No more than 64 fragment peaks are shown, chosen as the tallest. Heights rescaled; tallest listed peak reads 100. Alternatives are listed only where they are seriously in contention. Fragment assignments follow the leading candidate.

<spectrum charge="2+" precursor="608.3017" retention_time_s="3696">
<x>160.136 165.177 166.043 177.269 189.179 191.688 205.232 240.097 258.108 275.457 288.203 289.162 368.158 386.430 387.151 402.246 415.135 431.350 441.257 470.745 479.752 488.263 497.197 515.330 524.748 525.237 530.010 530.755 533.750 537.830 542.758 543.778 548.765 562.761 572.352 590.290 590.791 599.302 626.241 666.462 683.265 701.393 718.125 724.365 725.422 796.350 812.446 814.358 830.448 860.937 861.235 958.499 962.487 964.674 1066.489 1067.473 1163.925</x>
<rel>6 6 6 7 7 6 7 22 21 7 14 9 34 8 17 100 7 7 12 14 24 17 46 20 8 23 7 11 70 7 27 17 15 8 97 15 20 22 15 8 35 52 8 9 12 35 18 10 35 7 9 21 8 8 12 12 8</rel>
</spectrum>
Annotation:
mz,ion
240.10,b2-H2O+
258.11,b2+
288.20,y2+
368.16,b3-H2O+
387.15,int. QEE
402.25,y3+
441.26,int. GINR
470.75,y8-H2O++
479.75,y8++
497.20,b4-H2O+
515.33,y4+
533.75,b9-H2O++
542.76,b9++
543.78,y9++
572.35,y5+
599.30,precursor-H2O++
626.24,b5-H2O+
683.27,b6-H2O+
701.39,y6+
796.35,b7-H2O+
814.36,b7+
958.50,y8+
1066.49,b9-H2O+
1067.47,b9-NH3+
Best match: EQQEEGINRL (99%)
PTMs: none
Chemical formula: C49H82N16O20
Theoretical neutral mass: 1214.5891 Da
Mass error: -0.2 ppm
Explained intensity: 69%
Bond coverage: 8 of 9
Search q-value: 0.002
Source protein: PRA1 family protein 3 (ARL6IP5, O75915)
Measured neutral mass: 1214.589 Da
Stretches of unproven order: Q3-E4

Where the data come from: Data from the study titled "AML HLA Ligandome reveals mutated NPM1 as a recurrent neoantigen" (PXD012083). organism=Homo sapiens. Experimental condition: material: peripheral blood mononuclear cells; clinical group: acute myeloid leukemia; extract: HLA-bound peptides (immunoprecipitation). Protease: none. Fragmentation was done with CID.